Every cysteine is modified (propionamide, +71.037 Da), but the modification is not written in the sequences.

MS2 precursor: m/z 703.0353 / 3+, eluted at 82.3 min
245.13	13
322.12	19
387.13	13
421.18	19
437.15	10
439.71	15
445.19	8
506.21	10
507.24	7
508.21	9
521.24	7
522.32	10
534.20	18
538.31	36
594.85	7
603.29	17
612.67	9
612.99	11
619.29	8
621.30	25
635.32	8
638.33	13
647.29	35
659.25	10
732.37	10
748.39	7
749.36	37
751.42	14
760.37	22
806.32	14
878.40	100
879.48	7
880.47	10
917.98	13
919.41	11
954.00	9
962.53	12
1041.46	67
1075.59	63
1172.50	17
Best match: (fo)-MIPCDFLIPVQTQHPIR (confidence 80%)
Observed mass: 2106.084 Da
Peaks accounted for:
y9 1075.59
y9^2 538.31
internal PCDFL 647.29
internal PCDFLI 760.37
internal PCDF 534.20
b6 806.32
y6 751.42
internal PCD 387.13
a2 245.13
y15^2 917.98
b7 919.41
b5 659.25
internal CDF 437.15
y4 522.32
y7 879.48
y10^2 594.85

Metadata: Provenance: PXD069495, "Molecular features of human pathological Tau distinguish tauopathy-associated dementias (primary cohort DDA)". The sample analysed here came from Homo sapiens. The sample: material: cerebral cortex; clinical group: chronic traumatic encephalopathy; extract: sarkosyl-insoluble fraction. Proteins were proteolysed with trypsin. The mass spectrometer was timsTOF Pro.